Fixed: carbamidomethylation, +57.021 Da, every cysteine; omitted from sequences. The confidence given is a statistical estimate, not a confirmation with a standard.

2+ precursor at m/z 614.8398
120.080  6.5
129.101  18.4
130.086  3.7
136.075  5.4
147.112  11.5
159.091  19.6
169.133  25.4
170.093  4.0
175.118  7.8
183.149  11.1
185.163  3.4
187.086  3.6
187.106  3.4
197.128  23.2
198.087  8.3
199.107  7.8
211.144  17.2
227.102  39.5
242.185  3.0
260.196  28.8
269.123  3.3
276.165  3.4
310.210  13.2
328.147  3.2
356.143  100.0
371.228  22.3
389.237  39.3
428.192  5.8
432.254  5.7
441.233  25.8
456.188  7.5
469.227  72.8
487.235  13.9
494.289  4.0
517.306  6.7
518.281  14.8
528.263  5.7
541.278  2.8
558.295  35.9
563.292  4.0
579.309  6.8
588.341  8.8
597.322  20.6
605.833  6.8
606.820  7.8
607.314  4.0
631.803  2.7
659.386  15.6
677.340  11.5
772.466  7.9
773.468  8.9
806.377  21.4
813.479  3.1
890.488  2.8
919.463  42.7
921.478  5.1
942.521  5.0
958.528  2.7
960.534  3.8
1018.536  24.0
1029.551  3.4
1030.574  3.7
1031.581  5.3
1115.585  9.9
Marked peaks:
y1: 175.118
y2: 276.165
y4: 432.254
y5: 563.292
y6: 677.340
y7: 806.377
y8: 919.463
y9: 1018.536
y10: 1115.585
y10(2+): 558.295
b2: 211.144
b3: 310.210
a2: 183.149
parent-H2O(2+): 605.833
Leading candidate: IPVIENMGVTR [very strong, 99%]
Chemical formula: C53H93N15O16S; Theoretical neutral mass: 1227.6645 Da; Share of listed intensity explained: 24%; Cleavages seen: 9 of 10; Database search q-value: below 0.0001; Species: Caenorhabditis elegans; Stretches of unproven order: G8-V9

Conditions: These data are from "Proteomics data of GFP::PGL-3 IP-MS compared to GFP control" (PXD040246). Taxon: Caenorhabditis elegans. The enzyme used for digestion was trypsin. Setup: Orbitrap Exploris 480, HCD.